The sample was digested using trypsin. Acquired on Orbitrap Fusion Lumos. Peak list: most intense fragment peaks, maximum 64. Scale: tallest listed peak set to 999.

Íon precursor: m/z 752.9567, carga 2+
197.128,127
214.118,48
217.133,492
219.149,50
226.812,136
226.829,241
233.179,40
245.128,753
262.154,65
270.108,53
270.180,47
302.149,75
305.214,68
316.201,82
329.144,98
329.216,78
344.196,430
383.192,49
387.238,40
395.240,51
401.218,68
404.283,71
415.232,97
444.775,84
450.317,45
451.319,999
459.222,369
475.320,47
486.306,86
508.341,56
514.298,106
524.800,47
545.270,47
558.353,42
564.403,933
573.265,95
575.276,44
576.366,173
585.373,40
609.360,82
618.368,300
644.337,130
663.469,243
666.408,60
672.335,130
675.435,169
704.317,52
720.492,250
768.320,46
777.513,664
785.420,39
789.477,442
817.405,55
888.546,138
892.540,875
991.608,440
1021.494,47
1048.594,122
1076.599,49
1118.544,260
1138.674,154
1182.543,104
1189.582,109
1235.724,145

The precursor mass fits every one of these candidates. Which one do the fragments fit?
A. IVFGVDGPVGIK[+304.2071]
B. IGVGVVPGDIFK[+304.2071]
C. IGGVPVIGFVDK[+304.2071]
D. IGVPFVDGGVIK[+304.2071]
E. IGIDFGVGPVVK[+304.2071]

Best fit: D
b and y ions that find a matching peak: 4 for A, 4 for B, 1 for C, 13 for D and 1 for E.

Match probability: 0.99
Explained peaks: 451.319 is y1, 564.403 is y2, 663.469 is y3, 720.492 is y4, 777.513 is y5, 892.540 is y6, 991.608 is y7, 1138.674 is y8, 1235.724 is y9, 618.368 is y9^2, 270.180 is b3, 514.298 is b5, 785.420 is b8, 609.360 is y9-H2O^2, 486.306 is a5, 197.128 is int(VP), 214.118 is int(GGV), 217.133 is int(PF-CO), 245.128 is int(PF), 329.144 is int(VDGG), 344.196 is int(VPF), 401.218 is int(GVPF), 459.222 is int(PFVD), 573.265 is int(PFVDGG), 305.214 is tag ion